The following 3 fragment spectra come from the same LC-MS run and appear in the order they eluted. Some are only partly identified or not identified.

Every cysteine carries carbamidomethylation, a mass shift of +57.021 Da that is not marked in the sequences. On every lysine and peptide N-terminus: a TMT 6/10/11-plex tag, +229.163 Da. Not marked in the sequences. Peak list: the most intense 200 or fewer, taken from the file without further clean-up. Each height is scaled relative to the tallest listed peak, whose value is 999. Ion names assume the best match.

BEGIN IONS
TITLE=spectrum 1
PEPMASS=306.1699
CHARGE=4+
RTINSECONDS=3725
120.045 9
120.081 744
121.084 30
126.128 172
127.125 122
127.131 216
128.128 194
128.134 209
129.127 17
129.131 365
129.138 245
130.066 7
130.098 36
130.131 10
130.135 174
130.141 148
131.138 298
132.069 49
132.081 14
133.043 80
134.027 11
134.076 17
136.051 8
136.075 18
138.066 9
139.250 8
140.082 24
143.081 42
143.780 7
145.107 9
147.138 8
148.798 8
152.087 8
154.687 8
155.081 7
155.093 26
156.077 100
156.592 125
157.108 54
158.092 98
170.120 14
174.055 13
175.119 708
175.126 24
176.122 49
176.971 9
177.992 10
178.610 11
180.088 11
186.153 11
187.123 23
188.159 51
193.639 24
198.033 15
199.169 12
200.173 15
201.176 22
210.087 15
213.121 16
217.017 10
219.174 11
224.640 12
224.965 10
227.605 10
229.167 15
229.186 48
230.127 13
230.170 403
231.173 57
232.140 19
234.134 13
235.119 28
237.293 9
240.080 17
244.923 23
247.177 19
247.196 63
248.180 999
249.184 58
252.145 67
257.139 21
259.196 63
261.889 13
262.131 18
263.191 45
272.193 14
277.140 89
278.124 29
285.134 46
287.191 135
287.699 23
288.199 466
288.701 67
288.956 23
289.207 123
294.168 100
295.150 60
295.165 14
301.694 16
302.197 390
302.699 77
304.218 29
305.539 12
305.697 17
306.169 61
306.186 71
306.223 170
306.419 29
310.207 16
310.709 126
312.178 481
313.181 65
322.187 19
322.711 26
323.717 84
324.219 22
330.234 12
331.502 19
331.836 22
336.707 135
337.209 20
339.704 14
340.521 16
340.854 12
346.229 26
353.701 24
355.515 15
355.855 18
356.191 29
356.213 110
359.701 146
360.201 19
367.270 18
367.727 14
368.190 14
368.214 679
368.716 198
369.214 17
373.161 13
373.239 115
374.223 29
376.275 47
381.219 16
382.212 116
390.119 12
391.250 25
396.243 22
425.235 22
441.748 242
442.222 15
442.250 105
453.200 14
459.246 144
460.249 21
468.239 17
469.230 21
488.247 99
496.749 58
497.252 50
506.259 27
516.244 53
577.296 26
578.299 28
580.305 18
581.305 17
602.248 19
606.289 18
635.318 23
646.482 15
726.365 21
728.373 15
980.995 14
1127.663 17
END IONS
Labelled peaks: 175.119 = y1 +R; 322.187 = y2 +F; 459.246 = y3 +H; 230.127 = y3^2; 468.239 = y7^2; 287.191 = b1 +G; 374.223 = b2 +S; 157.108 = y1-H2O; 158.092 = y1-NH3; 442.222 = y3-NH3; 295.150 = y4-NH3^2; 356.213 = b2-H2O; 259.196 = a1; 346.229 = a2; 306.169 = precursor^4; 120.081 = F immonium; 230.170 = intact tag; 126.128 = tag reporter; 127.125 = tag reporter; 127.131 = tag reporter; 128.128 = tag reporter; 128.134 = tag reporter; 129.127 = tag reporter; 129.131 = tag reporter; 129.138 = tag reporter; 130.131 = tag reporter; 130.135 = tag reporter; 130.141 = tag reporter; 131.138 = tag reporter; 121.084 = F immonium M+1; 176.122 = y1 M+1; 231.173 = intact tag M+1; 306.419 = precursor^4 M+1; 460.249 = y3 M+1
Hits:
  GSELFHFR	tentative

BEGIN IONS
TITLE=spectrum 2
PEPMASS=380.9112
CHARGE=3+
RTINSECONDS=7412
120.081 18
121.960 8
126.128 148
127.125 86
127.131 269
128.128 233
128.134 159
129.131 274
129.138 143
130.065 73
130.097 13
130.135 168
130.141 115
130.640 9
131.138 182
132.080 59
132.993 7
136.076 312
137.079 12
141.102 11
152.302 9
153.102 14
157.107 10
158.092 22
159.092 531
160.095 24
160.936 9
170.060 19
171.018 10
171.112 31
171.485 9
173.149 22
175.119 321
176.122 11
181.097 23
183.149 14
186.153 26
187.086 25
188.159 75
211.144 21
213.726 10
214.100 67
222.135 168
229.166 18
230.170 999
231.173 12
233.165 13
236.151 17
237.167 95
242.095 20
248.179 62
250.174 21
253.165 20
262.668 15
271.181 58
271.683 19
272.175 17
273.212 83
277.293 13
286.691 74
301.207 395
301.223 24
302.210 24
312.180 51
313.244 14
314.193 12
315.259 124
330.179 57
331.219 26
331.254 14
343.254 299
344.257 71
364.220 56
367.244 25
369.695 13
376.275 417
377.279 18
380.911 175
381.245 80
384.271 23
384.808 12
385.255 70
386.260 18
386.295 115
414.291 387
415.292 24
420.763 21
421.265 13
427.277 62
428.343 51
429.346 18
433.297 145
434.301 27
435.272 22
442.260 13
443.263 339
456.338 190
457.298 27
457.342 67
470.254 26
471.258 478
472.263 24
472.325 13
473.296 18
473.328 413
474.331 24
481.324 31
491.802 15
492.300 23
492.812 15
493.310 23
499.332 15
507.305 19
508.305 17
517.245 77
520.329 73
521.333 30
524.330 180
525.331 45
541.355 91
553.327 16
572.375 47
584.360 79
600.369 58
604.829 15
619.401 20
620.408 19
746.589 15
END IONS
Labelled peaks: 175.119 = y1 +R; 331.219 = y2 +R; 541.355 = y4 +PL; 271.181 = y4^2; 364.220 = y5^2 +W; 420.763 = y6^2 +L; 301.207 = b1 +A; 414.291 = b2 +L; 600.369 = b3 +W; 157.107 = y1-H2O; 158.092 = y1-NH3; 314.193 = y2-NH3; 427.277 = y3-NH3; 524.330 = y4-NH3; 262.668 = y4-NH3^2; 273.212 = a1; 386.295 = a2; 572.375 = a3; 380.911 = precursor^3; 367.244 = int(PLR); 553.327 = int(WPLR); 159.092 = W immonium; 230.170 = intact tag; 126.128 = tag reporter; 127.125 = tag reporter; 127.131 = tag reporter; 128.128 = tag reporter; 128.134 = tag reporter; 129.131 = tag reporter; 129.138 = tag reporter; 130.135 = tag reporter; 130.141 = tag reporter; 131.138 = tag reporter; 160.095 = W immonium M+1; 176.122 = y1 M+1; 231.173 = intact tag M+1; 271.683 = y4^2 M+1; 302.210 = b1 M+1; 381.245 = precursor^3 M+1; 415.292 = b2 M+1; 421.265 = y6^2 M+1; 525.331 = y4-NH3 M+1
Hits:
  ALWPLRR	leaning

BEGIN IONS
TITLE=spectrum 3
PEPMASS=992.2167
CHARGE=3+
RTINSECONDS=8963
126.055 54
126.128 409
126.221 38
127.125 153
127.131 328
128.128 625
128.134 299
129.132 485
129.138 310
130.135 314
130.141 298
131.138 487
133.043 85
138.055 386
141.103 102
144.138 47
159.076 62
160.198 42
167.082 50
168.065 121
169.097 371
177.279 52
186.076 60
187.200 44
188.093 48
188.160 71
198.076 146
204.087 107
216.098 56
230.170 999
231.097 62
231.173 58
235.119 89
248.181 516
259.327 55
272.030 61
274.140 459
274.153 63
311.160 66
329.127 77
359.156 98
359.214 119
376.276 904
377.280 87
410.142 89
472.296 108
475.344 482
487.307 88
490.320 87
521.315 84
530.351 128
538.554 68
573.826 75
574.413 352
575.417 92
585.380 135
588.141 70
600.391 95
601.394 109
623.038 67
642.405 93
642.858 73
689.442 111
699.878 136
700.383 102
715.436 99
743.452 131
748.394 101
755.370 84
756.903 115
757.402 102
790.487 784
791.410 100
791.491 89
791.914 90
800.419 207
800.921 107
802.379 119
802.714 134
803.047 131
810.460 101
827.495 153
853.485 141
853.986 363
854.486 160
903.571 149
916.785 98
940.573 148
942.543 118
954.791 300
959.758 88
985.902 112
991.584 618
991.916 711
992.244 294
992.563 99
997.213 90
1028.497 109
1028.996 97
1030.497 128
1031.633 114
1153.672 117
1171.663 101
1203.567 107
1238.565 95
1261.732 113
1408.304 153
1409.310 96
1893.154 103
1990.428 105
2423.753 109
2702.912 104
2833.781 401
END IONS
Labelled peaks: no assignments
Hits: no confident match

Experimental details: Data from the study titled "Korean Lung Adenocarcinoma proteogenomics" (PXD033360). The sample was obtained from Homo sapiens. Recorded for this sample: material: lung tissue; clinical group: never-smoker lung adenocarcinoma without EGFR or ALK alteration; extract: tryptic peptides, high-pH reversed-phase fraction, global proteome; fraction: 2. For digestion, trypsin was used. Data were collected with HCD fragmentation on Q Exactive.